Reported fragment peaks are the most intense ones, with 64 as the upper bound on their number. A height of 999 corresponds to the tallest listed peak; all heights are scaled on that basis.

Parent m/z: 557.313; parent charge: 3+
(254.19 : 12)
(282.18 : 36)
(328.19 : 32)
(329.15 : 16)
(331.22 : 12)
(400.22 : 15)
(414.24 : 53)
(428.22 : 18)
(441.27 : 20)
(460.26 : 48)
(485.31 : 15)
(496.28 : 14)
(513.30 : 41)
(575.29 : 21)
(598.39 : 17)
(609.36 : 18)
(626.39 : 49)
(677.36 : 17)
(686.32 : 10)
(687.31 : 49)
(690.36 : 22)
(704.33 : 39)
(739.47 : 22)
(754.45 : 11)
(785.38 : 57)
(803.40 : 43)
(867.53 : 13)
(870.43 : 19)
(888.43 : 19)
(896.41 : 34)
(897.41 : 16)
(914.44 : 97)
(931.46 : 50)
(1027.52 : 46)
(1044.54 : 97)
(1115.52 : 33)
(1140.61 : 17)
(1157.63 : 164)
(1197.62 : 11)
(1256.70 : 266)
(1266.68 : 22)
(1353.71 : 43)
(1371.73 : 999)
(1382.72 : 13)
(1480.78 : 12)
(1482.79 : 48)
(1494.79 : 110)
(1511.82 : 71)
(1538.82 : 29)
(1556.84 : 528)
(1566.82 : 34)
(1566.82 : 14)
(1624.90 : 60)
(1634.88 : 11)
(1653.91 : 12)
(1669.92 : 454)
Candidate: (+57.02)-LKDVLLQVEDERR [75%]; LK(+57.02)DVLLQVEDERR [15%]
From protein: Myosin-9 (Myh9, Q8VDD5)
Assigned peaks under the best match:
  282.18 b2-17
  328.19 internal DVL
  331.22 y2
  414.24 b3
  441.27 internal DVLL
  460.26 y3
  485.31 a4
  496.28 b4-17
  513.30 b4
  575.29 y4
  598.39 a5
  609.36 b5-17
  626.39 b5
  677.36 y11-18^2+
  686.32 y5-18
  687.31 y5-17
  704.33 y5
  739.47 b6
  803.40 y6
  867.53 b7
  914.44 y7-17
  931.46 y7
  1027.52 y8-17
  1044.54 y8
  1140.61 y9-17
  1157.63 y9
  1256.70 y10
  1353.71 y11-18
  1371.73 y11
  1482.79 y12-17
  1669.92 precursor

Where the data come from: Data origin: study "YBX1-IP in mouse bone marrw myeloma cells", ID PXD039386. Biological source: Mus musculus. Proteins interacting with YBX1 were immunoprecipitated from total lysate of mouse bone marrow myeloma cells using a YBX1 antibody and identified by mass spectrometry. Experimental condition: material: bone marrow myeloma cells; treatment: immunoprecipitation with anti-YBX1 antibody; extract: YBX1 immunoprecipitate, in-gel trypsin digest. Protein digestion was performed with trypsin. MS2 spectra: CID, acquired on Q Exactive HF.